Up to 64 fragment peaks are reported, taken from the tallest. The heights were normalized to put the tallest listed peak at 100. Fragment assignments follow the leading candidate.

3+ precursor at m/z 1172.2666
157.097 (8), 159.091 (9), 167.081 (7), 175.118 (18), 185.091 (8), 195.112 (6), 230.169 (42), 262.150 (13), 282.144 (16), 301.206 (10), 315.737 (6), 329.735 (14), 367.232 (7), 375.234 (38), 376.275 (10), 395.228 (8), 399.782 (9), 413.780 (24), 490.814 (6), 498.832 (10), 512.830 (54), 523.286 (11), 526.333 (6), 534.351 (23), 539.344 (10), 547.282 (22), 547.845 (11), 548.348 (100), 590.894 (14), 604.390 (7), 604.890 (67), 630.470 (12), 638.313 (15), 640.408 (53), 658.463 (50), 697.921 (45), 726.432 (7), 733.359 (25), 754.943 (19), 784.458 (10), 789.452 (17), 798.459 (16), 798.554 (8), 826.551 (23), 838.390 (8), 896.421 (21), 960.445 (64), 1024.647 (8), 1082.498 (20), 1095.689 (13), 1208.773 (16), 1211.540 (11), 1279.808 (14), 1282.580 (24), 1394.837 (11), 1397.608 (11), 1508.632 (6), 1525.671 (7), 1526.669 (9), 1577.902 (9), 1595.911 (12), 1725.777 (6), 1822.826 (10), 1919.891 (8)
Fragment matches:
int. SP-CO 157.097
Imm-W 159.091
int. SP-H2O 167.081
y1 175.118
int. SP 185.091
int. PP 195.112
whole tag 230.169
y2 262.150
int. SPP 282.144
b1 301.206
b2^2 329.735
y3 375.234
int. PPSL 395.228
b4^2 413.780
b6^2 512.830
int. PPSLQ 523.286
b7-H2O^2 539.344
y5 547.282
b7^2 548.348
b8^2 604.890
a2 630.470
int. PPSLQD 638.313
b9^2 640.408
b2 658.463
b10^2 697.921
b11^2 726.432
y6 733.359
b12^2 754.943
b13-H2O^2 789.452
b13^2 798.459
a4 798.554
b4 826.551
y7 896.421
y16^2 960.445
b6 1024.647
y8 1082.498
b7 1095.689
b8 1208.773
y9 1211.540
b9 1279.808
y10 1282.580
b10 1394.837
y11 1397.608
y12-NH3 1508.632
y12 1525.671
y12 M+1 1526.669
b13-H2O 1577.902
b13 1595.911
y14 1725.777
y15 1822.826
y16 1919.891
Proposed sequence: (+229.16)-AK(+229.16)PAPTALAN(+0.98)GGSPPSLQDAEWYWGDISR, confident
Chemical formula: C153[13C]8H242N38[15N]2O48 | Precursor mass error: -4.4 ppm | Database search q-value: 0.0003 | Protein match: Phosphatidylinositol 3-kinase regulatory subunit beta (Pik3r2, O08908) | Position in protein: 303-331 | Species: Mus musculus

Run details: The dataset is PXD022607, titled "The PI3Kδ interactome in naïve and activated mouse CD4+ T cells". The sample is from Mus musculus. Recorded for this sample: material: CD4+ T cell blasts; extract: streptavidin affinity purification; mixed: p110δ-AviTag vs control pull-down, unstimulated vs TCR-stimulated. Digestion was done with trypsin. Mass spectrometer: Q Exactive Plus. Fragmentation method: HCD.